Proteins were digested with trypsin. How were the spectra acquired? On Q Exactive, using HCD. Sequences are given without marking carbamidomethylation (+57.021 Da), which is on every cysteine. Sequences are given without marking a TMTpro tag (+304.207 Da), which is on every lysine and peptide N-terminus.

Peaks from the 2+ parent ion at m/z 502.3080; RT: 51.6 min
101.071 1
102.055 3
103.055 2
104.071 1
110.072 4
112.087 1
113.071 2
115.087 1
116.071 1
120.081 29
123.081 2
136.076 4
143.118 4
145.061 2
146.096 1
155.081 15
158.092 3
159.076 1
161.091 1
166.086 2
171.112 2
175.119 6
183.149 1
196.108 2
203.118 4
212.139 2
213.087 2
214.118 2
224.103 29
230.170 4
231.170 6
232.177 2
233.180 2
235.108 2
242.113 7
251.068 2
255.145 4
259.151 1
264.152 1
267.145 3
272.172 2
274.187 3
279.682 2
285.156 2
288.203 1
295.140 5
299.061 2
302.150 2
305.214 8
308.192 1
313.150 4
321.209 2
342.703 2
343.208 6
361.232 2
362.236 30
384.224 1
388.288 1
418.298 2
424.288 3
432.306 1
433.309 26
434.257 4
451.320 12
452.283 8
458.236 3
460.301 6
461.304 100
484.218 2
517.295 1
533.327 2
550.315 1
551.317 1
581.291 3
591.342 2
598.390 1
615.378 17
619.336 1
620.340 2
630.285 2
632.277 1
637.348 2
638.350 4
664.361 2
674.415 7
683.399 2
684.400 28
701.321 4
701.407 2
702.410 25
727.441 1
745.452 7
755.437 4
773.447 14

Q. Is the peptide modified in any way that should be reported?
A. No, none to report.

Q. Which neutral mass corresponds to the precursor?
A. It comes to 1002.601 Da, via (m/z − 1.00728) × 2.

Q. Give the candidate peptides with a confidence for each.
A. GVPGSAVL
Estimated confidence: 0.95

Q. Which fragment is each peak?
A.
* 461.304 = b(2)
* 362.236 = b(1)
* 224.103 = int. PGS-H2O
* 684.400 = b(5)-H2O
* 433.309 = a(2)
* 702.410 = b(5)
* 615.378 = b(4)
* 155.081 = int. PG
* 773.447 = b(6)
* 305.214 = whole tag
* 242.113 = int. PGS
* 745.452 = a(6)
* 674.415 = a(5)
* 231.170 = y(2)
* 143.118 = int. AV-CO
* 755.437 = b(6)-H2O
* 313.150 = int. PGSA
* 145.061 = int. GS
* 171.112 = int. AV
* 159.076 = int. SA

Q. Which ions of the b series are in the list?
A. b1, b2, b4, b5 and b6.

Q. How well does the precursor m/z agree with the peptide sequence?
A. The calculated m/z comes out at 502.3090, for an error of -2.0 ppm.